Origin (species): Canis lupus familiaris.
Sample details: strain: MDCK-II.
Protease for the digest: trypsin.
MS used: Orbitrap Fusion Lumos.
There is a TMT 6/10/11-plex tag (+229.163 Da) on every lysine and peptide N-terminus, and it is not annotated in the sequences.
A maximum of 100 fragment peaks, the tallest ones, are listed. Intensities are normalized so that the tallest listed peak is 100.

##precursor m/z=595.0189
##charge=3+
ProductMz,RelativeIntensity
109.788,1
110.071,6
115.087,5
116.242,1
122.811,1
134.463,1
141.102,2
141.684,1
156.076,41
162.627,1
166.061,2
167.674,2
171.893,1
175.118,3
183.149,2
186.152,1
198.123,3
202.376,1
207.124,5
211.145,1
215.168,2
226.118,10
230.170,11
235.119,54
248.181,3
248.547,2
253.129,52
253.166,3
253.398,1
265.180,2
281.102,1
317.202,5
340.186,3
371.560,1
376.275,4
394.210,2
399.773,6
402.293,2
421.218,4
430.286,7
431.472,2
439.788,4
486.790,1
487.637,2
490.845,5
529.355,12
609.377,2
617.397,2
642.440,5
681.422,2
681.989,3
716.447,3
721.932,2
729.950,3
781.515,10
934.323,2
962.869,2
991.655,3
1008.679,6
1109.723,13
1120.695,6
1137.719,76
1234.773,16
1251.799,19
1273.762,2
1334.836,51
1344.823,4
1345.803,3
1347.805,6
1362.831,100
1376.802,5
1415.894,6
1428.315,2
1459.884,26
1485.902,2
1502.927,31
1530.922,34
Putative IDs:
1. SIVIRPLEPQPAPH	0.99
PTMs: only the fixed ones
Molecular formula: C79[13C]4H136N21[15N]O21
Theoretical neutral mass: 1782.0355 Da
Error: -0.3 ppm
Intensity explained: 84%
Bond coverage: 12 of 13
Termini: one end was not made by the enzyme
Stretches of unproven order: P6-L7
Peak annotations:
y1	156.076
y2	253.129
y4	421.218
b1	317.202
b2	430.286
b3	529.355
b4	642.440
b5^2	399.773
b7	1008.679
b8	1137.719
b9	1234.773
b10	1362.831
b11	1459.884
b12	1530.922
y2-H2O	235.119
b5-NH3	781.515
b6-NH3^2	439.788
b7-NH3	991.655
b8-NH3	1120.695
b9-NH3^2	609.377
b10-H2O	1344.823
b10-NH3	1345.803
b11-NH3^2	721.932
a2	402.293
a8	1109.723
a10	1334.836
a12	1502.927
internal PL-CO	183.149
internal PQ-CO	198.123
internal PL	211.145
internal PQ	226.118
internal PLE	340.186
internal PQPA	394.210
imm. H	110.071
tag ion	230.170